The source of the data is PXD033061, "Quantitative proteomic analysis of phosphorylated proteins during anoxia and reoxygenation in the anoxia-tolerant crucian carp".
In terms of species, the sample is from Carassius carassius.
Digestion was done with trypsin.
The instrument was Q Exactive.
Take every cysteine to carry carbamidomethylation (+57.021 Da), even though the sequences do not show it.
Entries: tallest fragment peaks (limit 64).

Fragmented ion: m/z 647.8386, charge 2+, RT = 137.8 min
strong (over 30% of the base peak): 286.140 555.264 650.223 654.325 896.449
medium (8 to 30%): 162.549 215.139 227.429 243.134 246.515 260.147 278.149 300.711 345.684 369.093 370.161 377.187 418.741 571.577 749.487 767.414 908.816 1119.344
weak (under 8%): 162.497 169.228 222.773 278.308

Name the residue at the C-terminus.
Lysine, symbol K.

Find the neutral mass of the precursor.
1293.663 Da = 2 × (m/z − 1.00728).

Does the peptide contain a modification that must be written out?
The answer is no.

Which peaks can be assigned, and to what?
ion	m/z
y_2	278.149
y_4	555.264
y_5	654.325
y_6	767.414
y_7	896.449
b_3	286.140
internal LE-CO	215.139
internal LE	243.134

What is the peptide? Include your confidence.
GDLLEIVYNMK (99%)

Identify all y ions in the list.
y2, y4, y5, y6 and y7.

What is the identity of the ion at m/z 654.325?
m/z 654.325, ion y_5, the last 5 residues (VYNMK), charge 1+.